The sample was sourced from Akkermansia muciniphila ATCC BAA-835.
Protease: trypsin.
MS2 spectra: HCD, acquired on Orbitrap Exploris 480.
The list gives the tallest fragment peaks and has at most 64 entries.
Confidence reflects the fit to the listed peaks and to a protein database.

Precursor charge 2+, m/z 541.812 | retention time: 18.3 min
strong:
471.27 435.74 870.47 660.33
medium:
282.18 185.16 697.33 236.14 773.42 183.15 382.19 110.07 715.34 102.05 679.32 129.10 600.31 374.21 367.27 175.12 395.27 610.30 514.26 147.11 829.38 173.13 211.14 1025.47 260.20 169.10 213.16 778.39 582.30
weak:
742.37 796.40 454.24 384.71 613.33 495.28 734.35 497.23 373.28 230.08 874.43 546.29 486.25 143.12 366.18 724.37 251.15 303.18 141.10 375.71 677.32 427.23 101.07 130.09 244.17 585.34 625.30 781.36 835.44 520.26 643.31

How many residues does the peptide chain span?
Its length is 10 residues.

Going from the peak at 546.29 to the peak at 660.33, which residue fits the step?
The interval measures 114.04 and matches asparagine (N), residue mass 114.04.

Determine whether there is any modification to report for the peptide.
None.

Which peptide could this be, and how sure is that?
* VIPLNGDQVK | 99%

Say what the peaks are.
  147.11 y1
  546.29 y5
  660.33 y6
  773.42 y7
  870.47 y8
  435.74 y8²⁺
  213.16 b2
  129.10 y1-H2O
  130.09 y1-NH3
  643.31 y6-NH3
  185.16 a2
  101.07 immonium Q
Likely also present: IMHLDSVNDEPAQR/3 at m/z 542.26, with y1 175.12, y2 303.18, y3 374.21, b3 382.19, y4 471.27, b4 495.28, y5 600.31, b5 610.30, b6 697.33, y6 715.34, b7 796.40, y7 829.38, b9 1025.47